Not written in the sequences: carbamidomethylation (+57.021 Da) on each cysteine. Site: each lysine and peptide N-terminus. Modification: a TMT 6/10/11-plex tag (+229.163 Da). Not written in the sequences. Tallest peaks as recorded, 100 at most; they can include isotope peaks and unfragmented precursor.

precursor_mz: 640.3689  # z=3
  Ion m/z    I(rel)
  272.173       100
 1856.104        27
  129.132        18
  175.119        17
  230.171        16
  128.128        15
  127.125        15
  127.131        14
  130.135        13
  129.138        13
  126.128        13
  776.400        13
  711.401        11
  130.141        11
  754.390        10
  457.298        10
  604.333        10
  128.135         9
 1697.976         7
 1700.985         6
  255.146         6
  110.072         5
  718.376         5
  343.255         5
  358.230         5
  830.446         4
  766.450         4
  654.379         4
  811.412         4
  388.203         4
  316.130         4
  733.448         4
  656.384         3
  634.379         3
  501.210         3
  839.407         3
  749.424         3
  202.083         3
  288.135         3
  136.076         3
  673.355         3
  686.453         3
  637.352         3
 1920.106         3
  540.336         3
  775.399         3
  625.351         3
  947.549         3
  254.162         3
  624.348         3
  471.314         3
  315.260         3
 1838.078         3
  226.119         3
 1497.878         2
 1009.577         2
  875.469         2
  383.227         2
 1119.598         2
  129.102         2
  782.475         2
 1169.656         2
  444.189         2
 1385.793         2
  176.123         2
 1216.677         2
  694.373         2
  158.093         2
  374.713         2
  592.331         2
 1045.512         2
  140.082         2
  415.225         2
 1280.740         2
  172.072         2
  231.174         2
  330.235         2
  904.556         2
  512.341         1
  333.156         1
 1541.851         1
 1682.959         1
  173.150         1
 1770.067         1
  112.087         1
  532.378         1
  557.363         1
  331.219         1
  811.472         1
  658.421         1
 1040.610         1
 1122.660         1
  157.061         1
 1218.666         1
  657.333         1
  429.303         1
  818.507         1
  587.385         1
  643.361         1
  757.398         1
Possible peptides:
1) QLYVLGHEAM[Oxidation]KR (0.90)
Modified residues: oxidation on M10
Chemical formula: C80[13C]8H145N21[15N]2O22S
Theoretical neutral mass: 1918.0864 Da
Backbone bonds with an ion: 8 of 11
Species: Homo sapiens
Observed mass: 1918.085 Da
Residues the ladder does not order: L5-H7, A9-M10
Peak identities:
129.132  reporter
175.119  y1
230.171  whole tag
128.128  reporter
127.125  reporter
127.131  reporter
130.135  reporter
129.138  reporter
126.128  reporter
130.141  reporter
128.135  reporter
110.072  immonium H
358.230  b1
733.448  b4
634.379  b3
136.076  immonium Y
686.453  y4-CH4SO
471.314  b2
1497.878  y11-CH4SO
1009.577  y7-CH4SO
1169.656  b8
176.123  y1 13C
694.373  b10++
158.093  y1-NH3
231.174  whole tag 13C
330.235  a1
112.087  immonium R-NH3
532.378  y2
1040.610  b7
1122.660  y8-CH4SO

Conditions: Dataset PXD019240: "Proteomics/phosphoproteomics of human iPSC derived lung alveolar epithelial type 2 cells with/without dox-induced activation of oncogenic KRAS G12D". Organism: Homo sapiens. The protease used was trypsin. Source instrument: Q Exactive HF-X. Charge deconvolution was applied to those fragments whose charge was readable.